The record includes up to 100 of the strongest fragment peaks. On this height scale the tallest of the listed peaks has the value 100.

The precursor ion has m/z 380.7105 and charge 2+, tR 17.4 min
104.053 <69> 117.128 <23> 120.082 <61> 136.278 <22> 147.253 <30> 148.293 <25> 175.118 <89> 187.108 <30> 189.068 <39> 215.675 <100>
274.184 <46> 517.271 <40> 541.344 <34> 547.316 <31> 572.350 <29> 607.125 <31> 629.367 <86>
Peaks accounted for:
imm M	104.053
y1	175.118
b2	189.068
y2	274.184
y5	572.350
y6	629.367
First choice: MGANIVR - confident, 99%
Mods: none
Molecular formula: C31H57N11O9S
Share of listed intensity explained: 46%
Bond coverage: 4 of 6
Protein's organism: Mycobacterium tuberculosis
Observed mass: 759.406 Da
Residues the ladder does not order: A3-I5

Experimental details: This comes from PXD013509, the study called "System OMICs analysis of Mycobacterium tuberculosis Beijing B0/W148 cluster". The sample was taken from Mycobacterium tuberculosis. Sample conditions: material: cells; medium: Middlebrook 7H9 with OADC; extract: whole-cell lysate, in-gel trypsin digest. Digestion protease: trypsin. Run on Q Exactive.